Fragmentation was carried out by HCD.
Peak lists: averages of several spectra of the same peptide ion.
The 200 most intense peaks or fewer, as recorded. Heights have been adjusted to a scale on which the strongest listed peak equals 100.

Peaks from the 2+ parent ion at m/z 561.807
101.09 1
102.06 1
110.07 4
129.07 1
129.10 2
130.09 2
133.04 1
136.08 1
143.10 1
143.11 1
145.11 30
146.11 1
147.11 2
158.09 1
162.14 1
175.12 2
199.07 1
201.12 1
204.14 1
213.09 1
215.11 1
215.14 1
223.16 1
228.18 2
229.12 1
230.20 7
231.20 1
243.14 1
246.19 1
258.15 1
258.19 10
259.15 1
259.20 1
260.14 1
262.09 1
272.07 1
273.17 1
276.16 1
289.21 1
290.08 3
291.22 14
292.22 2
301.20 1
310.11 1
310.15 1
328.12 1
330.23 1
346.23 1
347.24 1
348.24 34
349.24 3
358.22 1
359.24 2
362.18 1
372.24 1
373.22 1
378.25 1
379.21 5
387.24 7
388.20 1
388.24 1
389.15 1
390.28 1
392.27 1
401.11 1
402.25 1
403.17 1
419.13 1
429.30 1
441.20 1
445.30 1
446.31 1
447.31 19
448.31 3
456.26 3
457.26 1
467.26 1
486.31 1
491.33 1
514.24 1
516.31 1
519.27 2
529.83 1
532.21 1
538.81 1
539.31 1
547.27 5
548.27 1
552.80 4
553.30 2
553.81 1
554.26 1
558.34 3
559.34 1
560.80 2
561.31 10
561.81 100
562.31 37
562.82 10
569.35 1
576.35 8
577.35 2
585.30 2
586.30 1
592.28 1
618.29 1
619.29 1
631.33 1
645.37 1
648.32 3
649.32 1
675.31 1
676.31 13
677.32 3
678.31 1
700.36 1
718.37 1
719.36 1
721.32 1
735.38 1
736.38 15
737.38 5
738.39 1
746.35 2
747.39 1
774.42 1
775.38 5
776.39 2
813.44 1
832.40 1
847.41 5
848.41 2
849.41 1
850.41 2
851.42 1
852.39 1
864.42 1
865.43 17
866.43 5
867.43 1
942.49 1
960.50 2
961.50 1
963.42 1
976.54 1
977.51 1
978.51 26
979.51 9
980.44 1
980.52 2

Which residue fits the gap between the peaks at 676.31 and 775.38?
Observed 99.07, residue mass 99.07, matched to valine (V).

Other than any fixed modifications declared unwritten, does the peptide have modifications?
Yes, modified as follows: an iTRAQ 4-plex tag on the N-terminus, carbamidomethylation on C3 and an iTRAQ 4-plex tag on K7.

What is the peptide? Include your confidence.
[+144.1021]-LEC[+57.0215]EVGK[+144.1021]
Confidence: 0.99

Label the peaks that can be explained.
102.06	E immonium
133.04	C(cam) immonium
145.11	intact tag
146.11	intact tag M+1
201.12	internal-EV-CO
229.12	internal-EV
230.20	a1+
231.20	a1+ M+1
258.19	b1+
259.20	b1+ M+1
262.09	internal-EC[+57.0215]-CO
272.07	internal-EC[+57.0215]-H2O
290.08	internal-EC[+57.0215]
291.22	y1+
292.22	y1+ M+1
330.23	y2-H2O+
348.24	y2+
349.24	y2+ M+1
359.24	a2+
387.24	b2+
388.24	b2+ M+1
389.15	internal-C[+57.0215]EV
401.11	internal-EC[+57.0215]E-H2O
419.13	internal-EC[+57.0215]E
429.30	y3-H2O+
447.31	y3+
448.31	y3+ M+1
519.27	a3+
547.27	b3+
548.27	b3+ M+1
552.80	prec-H2O++
553.30	prec-H2O++ M+1
553.81	prec-H2O++ M+2
558.34	y4-H2O+
559.34	y4-H2O+ M+1
561.81	prec++
562.31	prec++ M+1
562.82	prec++ M+2
576.35	y4+
577.35	y4+ M+1
648.32	a4+
649.32	a4+ M+1
676.31	b4+
677.32	b4+ M+1
678.31	b4+ M+2
718.37	y5-H2O+
719.36	y5-NH3+
736.38	y5+
737.38	y5+ M+1
738.39	y5+ M+2
747.39	a5+
775.38	b5+
776.39	b5+ M+1
832.40	b6+
847.41	y6-H2O+
848.41	y6-H2O+ M+1
849.41	y6-H2O+ M+2
865.43	y6+
866.43	y6+ M+1
867.43	y6+ M+2

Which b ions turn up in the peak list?
b1, b2, b3, b4, b5 and b6.

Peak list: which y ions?
y1, y2, y3, y4, y5 and y6.